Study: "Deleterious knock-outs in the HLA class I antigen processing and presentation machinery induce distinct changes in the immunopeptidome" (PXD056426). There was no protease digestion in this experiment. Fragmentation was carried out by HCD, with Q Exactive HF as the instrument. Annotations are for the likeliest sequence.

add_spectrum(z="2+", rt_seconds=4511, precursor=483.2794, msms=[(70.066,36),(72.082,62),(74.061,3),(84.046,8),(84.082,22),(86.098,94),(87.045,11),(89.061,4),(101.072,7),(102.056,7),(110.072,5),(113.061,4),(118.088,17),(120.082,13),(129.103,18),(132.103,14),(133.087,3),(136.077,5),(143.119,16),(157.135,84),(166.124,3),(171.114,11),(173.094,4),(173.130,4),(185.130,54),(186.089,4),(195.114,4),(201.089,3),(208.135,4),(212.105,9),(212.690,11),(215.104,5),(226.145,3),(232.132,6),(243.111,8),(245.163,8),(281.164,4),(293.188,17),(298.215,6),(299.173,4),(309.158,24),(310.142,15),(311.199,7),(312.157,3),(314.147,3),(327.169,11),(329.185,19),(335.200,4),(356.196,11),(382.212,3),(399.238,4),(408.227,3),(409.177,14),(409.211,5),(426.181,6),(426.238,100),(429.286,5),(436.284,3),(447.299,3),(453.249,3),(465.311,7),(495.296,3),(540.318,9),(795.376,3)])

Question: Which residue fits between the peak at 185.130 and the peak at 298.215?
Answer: The spacing of 113.085 matches leucine or isoleucine (L/I), whose residue mass is 113.084.

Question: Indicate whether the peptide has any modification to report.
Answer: No modifications to list.

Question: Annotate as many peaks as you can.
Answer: 426.238 = y(4) | 86.098 = L/I immonium | 157.135 = a(2) | 72.082 = V immonium | 185.130 = b(2) | 70.066 = P immonium | 309.158 = PPN internal | 329.185 = y(3) | 118.088 = y(1) | 143.119 = LG-CO internal | 356.196 = LGGQ internal | 171.114 = LG internal | 212.105 = PN internal | 540.318 = b(6) | 84.046 = Q-NH3 immonium | 243.111 = GGQ internal | 101.072 = Q immonium | 232.132 = y(2) | 298.215 = b(3) | 215.104 = y(2)-NH3 | 409.211 = y(4)-NH3 | 195.114 = PP internal | 186.089 = GQ internal | 312.157 = y(3)-NH3 | 408.227 = y(4)-H2O

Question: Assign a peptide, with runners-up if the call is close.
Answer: AILGGQPPNV
Probability: 99%
Lower-ranked matches: none in contention

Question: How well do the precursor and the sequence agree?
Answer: With a calculated m/z of 483.2744, the error comes to +10.4 ppm.

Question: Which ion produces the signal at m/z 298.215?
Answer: At m/z 298.215: b(3), corresponding to the first 3 residues (AIL), charge 1+.

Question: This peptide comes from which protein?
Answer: SR-related and CTD-associated factor 8 (SCAF8, Q9UPN6), residues 797 to 806.